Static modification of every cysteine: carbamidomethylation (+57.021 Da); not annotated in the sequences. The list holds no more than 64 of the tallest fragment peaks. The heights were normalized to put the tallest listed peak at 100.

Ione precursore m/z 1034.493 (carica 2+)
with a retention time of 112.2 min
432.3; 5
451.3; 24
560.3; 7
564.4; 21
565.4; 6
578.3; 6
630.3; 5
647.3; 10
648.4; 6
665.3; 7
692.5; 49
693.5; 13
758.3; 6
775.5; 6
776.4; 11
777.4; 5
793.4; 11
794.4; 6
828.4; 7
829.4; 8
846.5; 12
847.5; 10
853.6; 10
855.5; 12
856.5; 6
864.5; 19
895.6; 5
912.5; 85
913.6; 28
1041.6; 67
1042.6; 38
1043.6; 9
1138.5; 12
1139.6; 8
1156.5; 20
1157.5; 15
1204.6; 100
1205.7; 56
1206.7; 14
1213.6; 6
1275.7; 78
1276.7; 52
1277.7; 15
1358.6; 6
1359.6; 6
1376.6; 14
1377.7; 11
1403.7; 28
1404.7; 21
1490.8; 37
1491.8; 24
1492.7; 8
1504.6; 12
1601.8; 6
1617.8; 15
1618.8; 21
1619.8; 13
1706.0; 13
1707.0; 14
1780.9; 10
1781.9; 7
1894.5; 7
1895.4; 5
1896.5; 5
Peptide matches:
1. AQYSQSQAYEGYQLYLR (firm)
Elemental formula: C93H134N24O30
Calculated mass: 2066.9698 Da
Intensity explained: 90%
Cleavages seen: 13 of 16
Taxon: Bdellovibrio bacteriovorus
Order not fixed by the main ion series: A1-Y3, L16-R17
Explained peaks:
432.3; 5 [b4-H2O]
451.3; 24 [y3]
560.3; 7 [b5-H2O]
564.4; 21 [y4]
565.4; 6 [y4 13C]
578.3; 6 [b5]
630.3; 5 [?]
647.3; 10 [b6-H2O]
648.4; 6 [?]
665.3; 7 [b6]
692.5; 49 [y5]
693.5; 13 [y5 13C]
758.3; 6 [?]
775.5; 6 [b7-H2O]
776.4; 11 [b7-NH3]
777.4; 5 [b7-NH3 13C]
793.4; 11 [b7]
794.4; 6 [b7 13C]
828.4; 7 [?]
829.4; 8 [?]
846.5; 12 [b8-H2O]
847.5; 10 [?]
853.6; 10 [y14^2+]
855.5; 12 [y6]
856.5; 6 [y6 13C]
864.5; 19 [b8]
895.6; 5 [y7-NH3]
912.5; 85 [y7]
913.6; 28 [y7 13C]
1041.6; 67 [y8]
1042.6; 38 [y8 13C]
1043.6; 9 [?]
1138.5; 12 [b10-H2O]
1139.6; 8 [?]
1156.5; 20 [b10]
1157.5; 15 [b10 13C]
1204.6; 100 [y9]
1205.7; 56 [y9 13C]
1206.7; 14 [?]
1213.6; 6 [b11]
1275.7; 78 [y10]
1276.7; 52 [y10 13C]
1277.7; 15 [?]
1358.6; 6 [b12-H2O]
1359.6; 6 [b12-NH3]
1376.6; 14 [b12]
1377.7; 11 [b12 13C]
1403.7; 28 [y11]
1404.7; 21 [y11 13C]
1490.8; 37 [y12]
1491.8; 24 [y12 13C]
1492.7; 8 [?]
1504.6; 12 [b13]
1601.8; 6 [y13-NH3]
1617.8; 15 [b14]
1618.8; 21 [y13]
1619.8; 13 [y13 13C]
1706.0; 13 [y14]
1707.0; 14 [y14 13C]
1780.9; 10 [b15]
1781.9; 7 [b15 13C]
1894.5; 7 [?]
1895.4; 5 [?]
1896.5; 5 [?]

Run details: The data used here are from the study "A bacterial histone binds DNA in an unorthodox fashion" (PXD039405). For digestion, trypsin was used. Fragmentation was carried out by CID. The fragment scans are low resolution (about ±0.5 m/z).